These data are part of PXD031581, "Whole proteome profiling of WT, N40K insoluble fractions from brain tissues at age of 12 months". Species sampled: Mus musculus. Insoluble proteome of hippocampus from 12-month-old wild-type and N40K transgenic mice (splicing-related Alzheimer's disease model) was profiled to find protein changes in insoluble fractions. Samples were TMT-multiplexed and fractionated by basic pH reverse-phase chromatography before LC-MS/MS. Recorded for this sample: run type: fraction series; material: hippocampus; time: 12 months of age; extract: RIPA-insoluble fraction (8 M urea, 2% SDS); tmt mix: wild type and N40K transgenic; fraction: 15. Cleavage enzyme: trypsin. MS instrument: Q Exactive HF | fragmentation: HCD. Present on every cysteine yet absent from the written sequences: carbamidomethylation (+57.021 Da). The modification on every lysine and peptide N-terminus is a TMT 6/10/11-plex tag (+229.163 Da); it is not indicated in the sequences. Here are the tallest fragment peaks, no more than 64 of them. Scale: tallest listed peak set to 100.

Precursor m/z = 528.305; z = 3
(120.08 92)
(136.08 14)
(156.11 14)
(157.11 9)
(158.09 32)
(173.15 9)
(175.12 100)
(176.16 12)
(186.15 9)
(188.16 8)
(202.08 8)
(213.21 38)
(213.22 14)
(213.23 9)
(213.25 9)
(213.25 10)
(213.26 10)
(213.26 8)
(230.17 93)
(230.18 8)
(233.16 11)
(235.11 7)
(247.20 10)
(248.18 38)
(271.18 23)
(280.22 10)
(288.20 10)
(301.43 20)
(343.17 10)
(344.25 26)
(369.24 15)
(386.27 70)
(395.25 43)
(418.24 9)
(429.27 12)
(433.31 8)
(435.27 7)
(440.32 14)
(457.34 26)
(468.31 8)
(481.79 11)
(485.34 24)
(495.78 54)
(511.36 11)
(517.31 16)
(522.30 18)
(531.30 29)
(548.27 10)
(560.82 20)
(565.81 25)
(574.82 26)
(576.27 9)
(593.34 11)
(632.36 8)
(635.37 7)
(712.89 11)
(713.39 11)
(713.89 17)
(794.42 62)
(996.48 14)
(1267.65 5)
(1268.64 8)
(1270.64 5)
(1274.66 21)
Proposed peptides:
1) KSDSNASFLR, 0.99
Mods: only the fixed ones | Theoretical neutral mass: 1581.8881 Da | Intensity explained: 51% | Bonds covered: 7 of 9 | Protein match: Ankyrin-2 (Ank2, Q8C8R3) | Measured neutral mass: 1581.893 Da | Residues whose order the peaks leave open: S2-D3, S4-N5
Explained peaks:
175.12	y1
288.20	y2
435.27	y3
522.30	y4
593.34	y5
794.42	y7
996.48	y9
395.25	b3^2+
495.78	b5^2+
531.30	b6^2+
574.82	b7^2+
157.11	y1-H2O
158.09	y1-NH3
271.18	y2-NH3
418.24	y3-NH3
565.81	b7-H2O^2+
202.08	SN internal
235.11	SF internal
120.08	imm. F
230.17	cleaved tag